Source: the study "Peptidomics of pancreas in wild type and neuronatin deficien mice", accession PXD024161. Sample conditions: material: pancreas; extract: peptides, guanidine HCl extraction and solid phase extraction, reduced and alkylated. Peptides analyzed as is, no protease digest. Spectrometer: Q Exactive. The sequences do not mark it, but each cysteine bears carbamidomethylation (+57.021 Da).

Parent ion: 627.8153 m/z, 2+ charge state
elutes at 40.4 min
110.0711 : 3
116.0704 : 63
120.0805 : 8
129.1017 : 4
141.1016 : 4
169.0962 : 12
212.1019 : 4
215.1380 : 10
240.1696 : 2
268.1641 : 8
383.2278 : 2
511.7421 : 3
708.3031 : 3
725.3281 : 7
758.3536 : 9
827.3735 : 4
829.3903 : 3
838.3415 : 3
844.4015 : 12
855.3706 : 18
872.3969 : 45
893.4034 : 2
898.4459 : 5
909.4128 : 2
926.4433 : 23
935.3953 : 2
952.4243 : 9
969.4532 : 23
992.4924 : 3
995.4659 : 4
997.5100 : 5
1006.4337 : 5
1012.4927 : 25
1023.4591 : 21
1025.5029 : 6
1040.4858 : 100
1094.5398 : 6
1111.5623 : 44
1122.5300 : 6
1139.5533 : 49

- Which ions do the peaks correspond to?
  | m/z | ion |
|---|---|
| 116.0704 | y1 |
| 120.0805 | immonium F |
| 141.1016 | int(PA-28) |
| 169.0962 | int(PA) |
| 212.1019 | b2 |
| 215.1380 | y2 |
| 268.1641 | y3-18 |
| 383.2278 | y4 |
| 511.7421 | b9-18^2 |
| 708.3031 | b6-17 |
| 725.3281 | b6 |
| 758.3536 | int(PNNREF) |
| 844.4015 | a7 |
| 855.3706 | b7-17 |
| 872.3969 | b7 |
| 952.4243 | b8-17 |
| 969.4532 | b8 |
| 1012.4927 | a9 |
| 1023.4591 | b9-17 |
| 1025.5029 | y9-18 |
| 1040.4858 | b9 |
| 1111.5623 | a10 |
| 1122.5300 | b10-17 |
| 1139.5533 | b10 |

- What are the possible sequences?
    NPNNREFPAVP 99%

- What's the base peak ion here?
  Assignment for m/z 1040.4858: b9, i.e. the first 9 residues (NPNNREFPA), charge 1+.

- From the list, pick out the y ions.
  y1, y2 and y4.

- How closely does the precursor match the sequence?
  Taking 627.8149 as the calculated m/z, the error equals +0.6 ppm.